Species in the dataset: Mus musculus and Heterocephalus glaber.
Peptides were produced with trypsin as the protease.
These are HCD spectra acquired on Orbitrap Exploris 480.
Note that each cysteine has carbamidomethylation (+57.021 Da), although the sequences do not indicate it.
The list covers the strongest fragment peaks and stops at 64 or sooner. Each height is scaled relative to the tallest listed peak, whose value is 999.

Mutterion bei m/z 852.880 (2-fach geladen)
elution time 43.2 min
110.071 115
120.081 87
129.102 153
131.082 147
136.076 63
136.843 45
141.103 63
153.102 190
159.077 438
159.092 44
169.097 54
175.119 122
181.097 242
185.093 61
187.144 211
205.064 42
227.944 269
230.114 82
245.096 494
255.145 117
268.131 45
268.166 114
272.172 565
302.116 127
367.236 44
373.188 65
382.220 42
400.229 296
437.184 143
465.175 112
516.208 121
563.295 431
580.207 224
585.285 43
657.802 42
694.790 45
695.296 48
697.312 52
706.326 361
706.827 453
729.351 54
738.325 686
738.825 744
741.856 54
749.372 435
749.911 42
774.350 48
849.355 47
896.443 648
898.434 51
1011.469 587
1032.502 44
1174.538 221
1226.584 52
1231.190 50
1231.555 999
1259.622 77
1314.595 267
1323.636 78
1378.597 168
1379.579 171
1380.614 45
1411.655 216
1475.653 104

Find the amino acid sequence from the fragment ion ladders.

For the precursor at m/z 852.880 in charge state 2+, the neutral mass is 1703.745 Da.

y-ion ladder, read starting at the C-terminus, from H2O plus a proton (19.018):
y1 175.119: +156.101 = R
y2 272.172: +97.053 = P
y3 400.229: +128.057 = Q
y4 563.295: +163.066 = Y
y5 749.372: +186.077 = W
y6 896.443: +147.071 = F
y7 1011.469: +115.026 = D
y8 1174.538: +163.069 = Y
y9 1231.555: +57.017 = G
y10 1378.597: +147.042 = M(+15.99)
y11 1475.653: +97.056 = P
From the end of the y ladder to the whole peptide (MH+): 229.10 = possibly Q + T

Starting from a proton (1.007), the b series reads from the N-terminus:
b2 159.077: +158.070 = possibly A + S, or G + T
b3 230.114: +71.037 = A

Putting the steps together: (158.070 Da)APM[Oxidation]GYDFWYQPR. This is not a full sequence.

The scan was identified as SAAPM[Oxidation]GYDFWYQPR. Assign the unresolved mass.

158.070 = SA (calculated 158.069)
Peptide mass: 1703.740 Da (calculated).

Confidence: very strong
Peak identities: imm F at 120.081, a2 at 131.082, imm Y at 136.076, internal AP-CO at 141.103, b2 at 159.077, imm W at 159.092, internal AP at 169.097, y1 at 175.119, internal M[Oxidation]G at 205.064, b3 at 230.114, internal PM[Oxidation] at 245.096, y2-NH3 at 255.145, y2 at 272.172, internal PM[Oxidation]G at 302.116, y3-H2O at 382.220, y3 at 400.229, y4 at 563.295, internal PM[Oxidation]GYD at 580.207, y11-CH4SO²⁺ at 706.326, y11-CH4SO²⁺+i at 706.827, y11²⁺ at 738.325, y11²⁺+i at 738.825, y5 at 749.372, y6 at 896.443, y7 at 1011.469, y8 at 1174.538, y9 at 1231.555, y10-CH4SO at 1314.595, y10 at 1378.597, y11 at 1475.653